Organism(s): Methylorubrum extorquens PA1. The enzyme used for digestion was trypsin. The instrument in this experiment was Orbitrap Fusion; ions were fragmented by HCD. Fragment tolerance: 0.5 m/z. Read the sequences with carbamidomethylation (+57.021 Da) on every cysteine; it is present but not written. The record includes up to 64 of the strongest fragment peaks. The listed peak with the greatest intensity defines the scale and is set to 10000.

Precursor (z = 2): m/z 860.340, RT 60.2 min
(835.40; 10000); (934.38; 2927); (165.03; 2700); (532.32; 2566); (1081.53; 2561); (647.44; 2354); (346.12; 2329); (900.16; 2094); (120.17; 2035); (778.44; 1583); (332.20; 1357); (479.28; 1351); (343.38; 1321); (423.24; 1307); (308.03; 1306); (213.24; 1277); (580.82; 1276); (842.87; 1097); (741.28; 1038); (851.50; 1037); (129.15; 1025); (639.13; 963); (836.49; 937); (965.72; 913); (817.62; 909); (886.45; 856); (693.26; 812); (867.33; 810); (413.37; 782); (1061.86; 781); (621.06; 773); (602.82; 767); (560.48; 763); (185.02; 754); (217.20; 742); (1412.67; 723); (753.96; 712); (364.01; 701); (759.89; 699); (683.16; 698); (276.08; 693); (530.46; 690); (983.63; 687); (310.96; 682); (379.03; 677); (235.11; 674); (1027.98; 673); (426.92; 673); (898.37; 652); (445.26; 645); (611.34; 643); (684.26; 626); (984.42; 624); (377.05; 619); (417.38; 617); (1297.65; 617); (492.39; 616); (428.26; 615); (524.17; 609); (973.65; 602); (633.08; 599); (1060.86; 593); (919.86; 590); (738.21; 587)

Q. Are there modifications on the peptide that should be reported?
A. No.

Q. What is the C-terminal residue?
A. Arginine, symbol R.

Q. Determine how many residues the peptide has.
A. A total of 16 residues.

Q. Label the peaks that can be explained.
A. 346.12 = y4+ | 532.32 = y6+ +GE | 647.44 = y7+ +D | 778.44 = y8+ +M | 835.40 = y9+ +G | 934.38 = y10+ +V | 1081.53 = y11+ +F | 1297.65 = y13+ +TD | 1412.67 = y14+ +D | 308.03 = b2+ +FC | 423.24 = b3+ +D | 524.17 = b4+ +T | 639.13 = b5+ +D | 621.06 = b5-H2O+ | 867.33 = b7-H2O+ | 611.34 = a5+ | 851.50 = prec-H2O++ | 836.49 = y9+ isotope

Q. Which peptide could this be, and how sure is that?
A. {"FCDTDFVGMDGEGGGR": "99%"}

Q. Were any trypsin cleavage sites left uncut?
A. None present.